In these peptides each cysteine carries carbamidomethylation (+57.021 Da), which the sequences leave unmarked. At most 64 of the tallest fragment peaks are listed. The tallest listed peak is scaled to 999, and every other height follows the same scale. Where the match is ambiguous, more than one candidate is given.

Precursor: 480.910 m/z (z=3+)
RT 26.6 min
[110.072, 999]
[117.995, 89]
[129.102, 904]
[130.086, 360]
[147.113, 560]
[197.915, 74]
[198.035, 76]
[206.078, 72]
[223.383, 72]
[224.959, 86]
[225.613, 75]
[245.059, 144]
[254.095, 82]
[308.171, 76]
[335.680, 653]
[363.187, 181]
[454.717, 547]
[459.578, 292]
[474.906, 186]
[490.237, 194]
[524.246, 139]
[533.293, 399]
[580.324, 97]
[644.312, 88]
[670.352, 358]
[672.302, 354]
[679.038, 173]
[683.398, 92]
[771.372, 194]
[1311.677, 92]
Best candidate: M[Oxidation]N[Ammonia-loss]KGELVHAVTDK
Conf.: more likely than not
Measured neutral mass: 1439.708 Da
Labelled peaks: 110.072 = immonium H | 129.102 = y1-H2O+ | 130.086 = y1-NH3+ | 147.113 = y1+ | 245.059 = b2+ | 308.171 = internal-VHA | 335.680 = y6++ | 363.187 = y3+ | 454.717 = b8++ | 459.578 = precursor-CH4SO+++ | 474.906 = precursor-H2O+++ | 490.237 = b9++ | 533.293 = y5+ | 644.312 = a6+ | 670.352 = y6+ | 672.302 = b6+ | 771.372 = b7+

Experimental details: The origin of the sample is Synechocystis sp. PCC 6803 substr. GT-I. Protein cleavage by trypsin. Spectra were recorded on Q Exactive HF using HCD fragmentation.